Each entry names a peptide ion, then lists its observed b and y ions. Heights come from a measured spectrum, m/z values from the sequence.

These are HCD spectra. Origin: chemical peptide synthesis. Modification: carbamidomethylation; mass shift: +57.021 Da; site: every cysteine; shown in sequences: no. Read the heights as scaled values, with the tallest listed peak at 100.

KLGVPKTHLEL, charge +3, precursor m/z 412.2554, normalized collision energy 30
132.10 97 y(1)
242.19 13 b(2)
261.14 13 y(2)
299.21 10 b(3)
374.23 5 y(3)
398.28 48 b(4)
419.25 85 y(7)^2+
431.27 100 b(8)^2+
468.78 4 y(8)^2+
487.81 42 b(9)^2+
495.33 4 b(5)
497.29 19 y(9)^2+
511.29 8 y(4)
552.33 34 b(10)^2+
553.83 26 y(10)^2+
612.34 20 y(5)
740.43 10 y(6)
837.48 48 y(7)
861.53 2 b(8)
993.57 4 y(9)

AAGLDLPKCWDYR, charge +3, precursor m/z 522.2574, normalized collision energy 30
143.08 34 b(2)
175.12 7 y(1)
200.10 13 b(3)
313.19 2 b(4)
338.18 76 y(2)
400.16 1 y(5)^2+
428.21 2 b(5)
453.21 4 y(3)
464.21 4 y(6)^2+
512.74 52 y(7)^2+
569.28 18 y(8)^2+
626.79 28 y(9)^2+
639.29 7 y(4)
683.33 9 y(10)^2+
711.85 100 y(11)^2+
747.36 30 y(12)^2+
799.32 17 y(5)
927.41 7 y(6)
1024.47 44 y(7)
1137.55 2 y(8)
1252.58 3 y(9)

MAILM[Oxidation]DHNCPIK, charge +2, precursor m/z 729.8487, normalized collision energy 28
147.11 63 y(1)
203.08 95 b(2)
260.20 13 y(2)
316.17 81 b(3)
357.25 24 y(3)
515.73 18 y(8)^2+
517.28 21 y(4)
572.27 82 y(9)^2+
628.81 100 y(10)^2+
664.33 36 y(11)^2+
768.38 43 y(6)
883.41 79 y(7)
1030.44 78 y(8)
1102.45 20 b(9)
1143.53 54 y(9)
1312.58 19 b(11)

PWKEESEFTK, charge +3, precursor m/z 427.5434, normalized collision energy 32
147.11 86 y(1)
198.12 1 y(3)^2+
206.62 3 b(3)^2+
248.16 76 y(2)
262.64 4 y(4)^2+
284.14 50 b(2)
306.16 3 y(5)^2+
335.66 10 b(5)^2+
370.68 4 y(6)^2+
379.18 9 b(6)^2+
395.23 71 y(3)
412.23 14 b(3)
435.20 8 y(7)^2+
443.70 18 b(7)^2+
499.25 44 y(8)^2+
517.23 11 b(8)^2+
524.27 34 y(4)
541.28 13 b(4)
567.76 3 b(9)^2+
592.29 42 y(9)^2+
611.30 64 y(5)
670.32 11 b(5)
740.35 36 y(6)
757.35 7 b(6)
869.39 100 y(7)
886.39 20 b(7)
997.48 26 y(8)
1033.46 4 b(8)

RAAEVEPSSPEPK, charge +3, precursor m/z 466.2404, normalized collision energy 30
147.11 2 y(1)
214.62 2 b(4)^2+
228.15 1 b(2)
235.63 1 y(4)^2+
244.17 41 y(2)
264.15 1 b(5)^2+
299.18 6 b(3)
328.67 1 b(6)^2+
371.19 49 y(7)^2+
373.21 1 y(3)
428.23 96 b(4)
470.26 21 y(4)
527.29 100 b(5)
557.29 18 y(5)
644.33 27 y(6)
656.34 65 b(6)
741.38 84 y(7)
870.42 2 y(8)
927.45 1 b(9)

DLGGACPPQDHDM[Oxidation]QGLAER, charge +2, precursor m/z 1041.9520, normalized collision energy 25
175.12 5 y(1)
375.20 3 y(3)
414.20 5 b(5)
545.30 4 y(5)
574.23 9 b(6)
755.34 100 y(13)^2+
820.40 6 y(7)
835.36 28 y(14)^2+
870.88 4 y(15)^2+
899.39 8 y(16)^2+
927.90 18 y(17)^2+
984.44 36 y(18)^2+
1072.48 12 y(9)
1187.51 3 y(10)
1263.51 5 b(12)
1509.68 26 y(13)

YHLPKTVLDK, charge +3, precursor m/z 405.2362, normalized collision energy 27
147.11 33 y(1)
237.65 6 y(4)^2+
262.14 41 y(2)
288.17 9 y(5)^2+
301.13 100 b(2)
320.18 9 b(5)^2+
352.22 5 y(6)^2+
370.71 12 b(6)^2+
375.22 85 y(3)
400.75 52 y(7)^2+
414.21 88 b(3)
420.24 6 b(7)^2+
457.29 45 y(8)^2+
474.29 56 y(4)
476.78 2 b(8)^2+
511.27 2 b(4)
525.82 30 y(9)^2+
534.30 10 b(9)^2+
575.34 50 y(5)
639.36 9 b(5)
703.43 9 y(6)
740.41 2 b(6)
800.49 29 y(7)
839.48 2 b(7)
913.57 2 y(8)

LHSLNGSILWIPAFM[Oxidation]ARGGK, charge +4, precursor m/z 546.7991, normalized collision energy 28
147.11 1 y(1)
251.15 2 b(2)
261.16 1 y(3)
317.50 6 y(9)^3+
338.18 1 b(3)
355.19 3 b(7)^2+
355.20 3 y(10)^3+
391.70 1 y(7)^2+
427.22 1 y(8)^2+
451.27 1 b(4)
454.92 2 y(12)^3+
468.27 2 b(9)^2+
475.75 100 y(9)^2+
532.29 23 y(10)^2+
540.63 1 y(15)^3+
561.31 4 b(10)^2+
565.31 1 b(5)
622.33 3 b(6)
625.33 26 y(11)^2+
635.33 2 y(6)
681.87 15 y(12)^2+
709.36 14 b(7)
738.41 2 y(13)^2+
782.40 3 y(7)
822.45 18 b(8)
853.43 2 y(8)
935.53 9 b(9)
950.49 16 y(9)
1121.61 4 b(10)